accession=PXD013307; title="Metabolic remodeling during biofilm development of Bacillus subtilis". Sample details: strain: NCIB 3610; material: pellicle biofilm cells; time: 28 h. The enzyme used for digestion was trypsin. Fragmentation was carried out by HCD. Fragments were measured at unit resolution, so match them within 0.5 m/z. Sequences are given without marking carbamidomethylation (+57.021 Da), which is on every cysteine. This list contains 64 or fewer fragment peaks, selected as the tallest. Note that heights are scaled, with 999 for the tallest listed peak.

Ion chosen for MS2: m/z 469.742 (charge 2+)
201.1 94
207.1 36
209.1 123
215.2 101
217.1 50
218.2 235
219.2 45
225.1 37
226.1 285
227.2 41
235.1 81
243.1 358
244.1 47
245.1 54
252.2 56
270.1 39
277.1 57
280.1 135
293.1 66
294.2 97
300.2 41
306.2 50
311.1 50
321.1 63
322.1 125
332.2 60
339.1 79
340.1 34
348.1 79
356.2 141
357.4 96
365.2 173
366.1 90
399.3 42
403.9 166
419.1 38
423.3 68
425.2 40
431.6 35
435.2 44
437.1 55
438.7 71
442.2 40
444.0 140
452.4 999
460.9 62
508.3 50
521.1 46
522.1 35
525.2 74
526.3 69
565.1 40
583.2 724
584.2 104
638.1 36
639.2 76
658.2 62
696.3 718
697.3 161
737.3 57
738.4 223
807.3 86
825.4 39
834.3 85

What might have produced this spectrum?
NQLMSFAK
Match confidence: secure

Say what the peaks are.
y2-NH3: 201.1
a2: 215.2
y2: 218.2
b2-H2O: 225.1
b2-NH3: 226.1
b2: 243.1
b3-NH3: 339.1
b3: 356.2
y3: 365.2
y4-NH3: 435.2
y4: 452.4
y5: 583.2
y5 isotope: 584.2
y6: 696.3
y6 isotope: 697.3
y7-NH3: 807.3

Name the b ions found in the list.
b2 and b3.

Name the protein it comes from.
Toxin YokI (yokI, O31998), residues 443 to 450.

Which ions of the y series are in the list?
y2, y3, y4, y5 and y6.

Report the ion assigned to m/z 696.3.
m/z 696.3 is y6: the last 6 residues (LMSFAK), charge 1+.